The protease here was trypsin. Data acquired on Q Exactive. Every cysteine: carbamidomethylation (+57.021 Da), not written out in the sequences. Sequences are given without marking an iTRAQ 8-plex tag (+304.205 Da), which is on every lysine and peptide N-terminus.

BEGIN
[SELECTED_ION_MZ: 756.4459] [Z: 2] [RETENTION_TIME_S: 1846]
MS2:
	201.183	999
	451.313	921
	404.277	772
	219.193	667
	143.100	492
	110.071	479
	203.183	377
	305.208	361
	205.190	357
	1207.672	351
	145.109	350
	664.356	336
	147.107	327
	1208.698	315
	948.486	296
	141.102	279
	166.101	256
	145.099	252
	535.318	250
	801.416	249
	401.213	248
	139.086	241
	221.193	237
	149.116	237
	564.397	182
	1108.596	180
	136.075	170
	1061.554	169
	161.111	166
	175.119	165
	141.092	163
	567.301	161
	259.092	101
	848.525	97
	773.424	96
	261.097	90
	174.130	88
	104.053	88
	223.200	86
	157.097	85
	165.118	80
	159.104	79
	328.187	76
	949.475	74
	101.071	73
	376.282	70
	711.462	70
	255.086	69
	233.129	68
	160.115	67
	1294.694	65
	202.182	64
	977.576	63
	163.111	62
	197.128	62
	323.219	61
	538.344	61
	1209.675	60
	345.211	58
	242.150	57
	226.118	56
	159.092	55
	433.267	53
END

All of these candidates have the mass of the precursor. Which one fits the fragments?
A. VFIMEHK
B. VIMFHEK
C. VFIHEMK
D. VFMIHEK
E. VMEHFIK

Candidate E: VMEHFIK. The counts of b and y ions that match are 3 for A, 3 for B, 3 for C, 3 for D and 12 for E.

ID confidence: confident
Peak assignments: 451.313 (y1); 404.277 (b1); 110.071 (immonium H); 305.208 (cleaved tag); 664.356 (b3); 948.486 (b5); 535.318 (b2); 801.416 (b4); 401.213 (b4(2+)); 564.397 (y2); 1108.596 (y6); 1061.554 (b6); 848.525 (y4); 773.424 (a4); 104.053 (immonium M); 376.282 (a1); 711.462 (y3); 977.576 (y5)